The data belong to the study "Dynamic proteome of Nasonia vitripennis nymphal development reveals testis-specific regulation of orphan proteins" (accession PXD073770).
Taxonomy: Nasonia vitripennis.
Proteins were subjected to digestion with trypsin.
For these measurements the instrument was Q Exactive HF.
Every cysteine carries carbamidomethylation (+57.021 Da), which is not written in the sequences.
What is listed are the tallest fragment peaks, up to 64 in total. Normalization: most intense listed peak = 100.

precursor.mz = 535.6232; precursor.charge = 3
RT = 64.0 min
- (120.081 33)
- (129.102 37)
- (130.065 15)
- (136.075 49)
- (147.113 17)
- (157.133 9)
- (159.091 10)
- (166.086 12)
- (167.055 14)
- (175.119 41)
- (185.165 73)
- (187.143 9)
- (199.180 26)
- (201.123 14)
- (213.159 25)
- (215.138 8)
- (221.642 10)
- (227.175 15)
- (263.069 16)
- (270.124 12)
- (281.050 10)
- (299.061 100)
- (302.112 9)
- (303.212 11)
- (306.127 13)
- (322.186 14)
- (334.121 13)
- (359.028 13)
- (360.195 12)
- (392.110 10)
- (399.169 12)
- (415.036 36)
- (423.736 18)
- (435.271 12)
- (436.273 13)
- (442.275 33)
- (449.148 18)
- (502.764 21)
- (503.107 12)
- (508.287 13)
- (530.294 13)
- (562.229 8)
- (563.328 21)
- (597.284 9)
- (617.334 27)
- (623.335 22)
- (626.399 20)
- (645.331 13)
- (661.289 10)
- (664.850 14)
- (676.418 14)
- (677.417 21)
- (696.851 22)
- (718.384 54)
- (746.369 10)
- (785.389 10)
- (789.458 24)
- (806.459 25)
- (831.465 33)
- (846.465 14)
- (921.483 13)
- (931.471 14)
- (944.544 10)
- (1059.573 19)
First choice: LVM[+15.9949]WDILTGQEKR 99%
PTMs: oxidation on M3; Theoretical neutral mass: 1603.8392 Da; Error: +5.3 ppm; Share of listed intensity explained: 32%; Bonds covered: 9 of 12; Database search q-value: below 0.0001; Source protein: Eukaryotic translation initiation factor 3 subunit B (A0A7M7GFP2); Observed mass: 1603.848 Da
Peak annotations: 185.165: a2; 718.384: y6; 175.119: y1; 831.465: y7; 617.334: y5; 213.159: b2; 623.335: y10++; 696.851: y11++; 1059.573: y9; 449.148: internal M[+15.9949]WD; 664.850: y11-CH4SO++; 530.294: y9++; 360.195: b3; 303.212: y2; 944.544: y8; 159.091: W immonium; 562.229: internal M[+15.9949]WDI